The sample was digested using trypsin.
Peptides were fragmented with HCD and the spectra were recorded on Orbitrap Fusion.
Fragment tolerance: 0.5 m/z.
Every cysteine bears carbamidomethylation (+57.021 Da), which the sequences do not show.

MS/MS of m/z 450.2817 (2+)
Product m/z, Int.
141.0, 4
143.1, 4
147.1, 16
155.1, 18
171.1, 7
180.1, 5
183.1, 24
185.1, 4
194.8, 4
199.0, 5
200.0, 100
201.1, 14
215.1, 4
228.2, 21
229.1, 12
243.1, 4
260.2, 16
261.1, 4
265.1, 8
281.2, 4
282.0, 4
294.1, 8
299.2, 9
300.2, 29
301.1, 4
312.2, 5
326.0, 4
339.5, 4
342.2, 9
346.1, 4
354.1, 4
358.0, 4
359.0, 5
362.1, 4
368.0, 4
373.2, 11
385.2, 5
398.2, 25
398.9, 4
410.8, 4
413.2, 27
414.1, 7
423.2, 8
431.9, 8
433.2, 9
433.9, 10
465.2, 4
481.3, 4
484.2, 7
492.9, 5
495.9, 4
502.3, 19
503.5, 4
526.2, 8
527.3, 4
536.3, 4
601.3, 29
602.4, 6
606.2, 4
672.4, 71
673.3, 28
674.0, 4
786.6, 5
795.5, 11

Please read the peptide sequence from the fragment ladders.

Taking the precursor at m/z 450.2817 with its charge of 2+, we get a neutral mass of 898.549 Da.

y ions in order from the C-terminus, measured from water plus a proton (19.018):
y1 147.1: +128.1 = K/Q
y2 260.2: +113.1 = L/I
y3 373.2: +113.0 = L/I
y4 502.3: +129.1 = E
y5 601.3: +99.0 = V
y6 672.4: +71.1 = A
Remainder from the last y ion to MH+: 227.2 = a gap that fits A + R, or K/Q + V, or L/I + N (order open)

Here is the b series, read from the N-terminus and starting from a proton (1.007):
b2 228.2: +227.2 = a gap that fits A + R, or K/Q + V, or L/I + N (order open)
b3 299.2: +71.0 = A
b4 398.2: +99.0 = V
b5 527.3: +129.1 = E
Step from the last b ion to MH+ less water: 354.2 = an open gap

That gives [gap 227.2]AVELL(K/Q); these steps do not settle the rest. I and L are not distinguished.

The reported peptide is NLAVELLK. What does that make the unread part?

227.2 Da is NL, whose residues add up to 227.127.
Total: 898.549 Da calculated, 898.549 Da from the precursor.

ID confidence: 0.99
Fragment assignments: 147.1 [y1], 260.2 [y2], 373.2 [y3], 502.3 [y4], 601.3 [y5], 672.4 [y6], 228.2 [b2], 299.2 [b3], 398.2 [b4], 527.3 [b5], 484.2 [y4-H2O], 281.2 [b3-H2O], 200.0 [a2], 602.4 [y5 M+1], 673.3 [y6 M+1]